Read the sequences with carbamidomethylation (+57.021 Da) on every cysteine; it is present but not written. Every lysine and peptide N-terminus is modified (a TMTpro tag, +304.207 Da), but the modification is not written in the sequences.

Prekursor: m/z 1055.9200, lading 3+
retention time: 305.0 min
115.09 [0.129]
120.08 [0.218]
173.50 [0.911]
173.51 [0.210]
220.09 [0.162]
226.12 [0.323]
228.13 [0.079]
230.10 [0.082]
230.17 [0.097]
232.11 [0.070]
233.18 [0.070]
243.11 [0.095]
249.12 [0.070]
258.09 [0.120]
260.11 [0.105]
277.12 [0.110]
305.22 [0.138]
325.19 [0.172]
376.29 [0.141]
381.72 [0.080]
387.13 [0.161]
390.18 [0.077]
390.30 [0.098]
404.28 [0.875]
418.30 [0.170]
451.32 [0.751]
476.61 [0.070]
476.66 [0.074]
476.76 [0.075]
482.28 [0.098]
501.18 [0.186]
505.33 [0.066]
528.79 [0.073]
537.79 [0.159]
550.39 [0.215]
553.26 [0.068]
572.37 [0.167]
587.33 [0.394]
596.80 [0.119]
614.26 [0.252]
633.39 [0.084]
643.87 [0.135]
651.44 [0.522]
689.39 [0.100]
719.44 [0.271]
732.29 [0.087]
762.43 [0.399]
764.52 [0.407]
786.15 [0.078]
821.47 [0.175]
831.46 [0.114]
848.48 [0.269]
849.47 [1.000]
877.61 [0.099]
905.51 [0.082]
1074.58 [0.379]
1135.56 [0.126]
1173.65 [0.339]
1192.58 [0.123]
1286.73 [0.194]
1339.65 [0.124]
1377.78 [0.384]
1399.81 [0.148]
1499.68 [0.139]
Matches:
* LSQESPQVLLNQFPCENLLTVK	secure
Elemental formula: C129[13C]14H235N31[15N]4O42S | Share of listed intensity explained: 57% | Backbone bonds with an ion: 15 of 21 | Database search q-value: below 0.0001 | Protein: Tubulin--tyrosine ligase-like protein 12 (Ttll12, Q3UDE2) | Organism: Mus musculus | Neutral mass: 3164.738 Da
Matched peaks: 849.47 -> b5; 451.32 -> y1; 651.44 -> y3; 764.52 -> y4; 762.43 -> b4; 1377.78 -> y9; 1074.58 -> b7; 1173.65 -> b8; 226.12 -> internal PQ; 614.26 -> internal PCENL; 120.08 -> imm F; 550.39 -> y2; 1286.73 -> b9; 501.18 -> internal PCEN; 821.47 -> a5; 325.19 -> internal PQV; 418.30 -> b1; 387.13 -> internal PCE; 1399.81 -> b10; 305.22 -> whole tag; 258.09 -> internal PC; 831.46 -> b5-H2O; 689.39 -> y9 2+; 877.61 -> y5; 390.30 -> a1; 243.11 -> internal NQ; 633.39 -> b3; 230.10 -> internal PC-CO; 228.13 -> internal QV; 390.18 -> internal NQF; 505.33 -> b2

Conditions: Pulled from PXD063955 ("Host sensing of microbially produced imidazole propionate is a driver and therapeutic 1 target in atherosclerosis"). Sample species: Mus musculus. Cleaved with trypsin. Instrument: Orbitrap Fusion (fragmentation by HCD).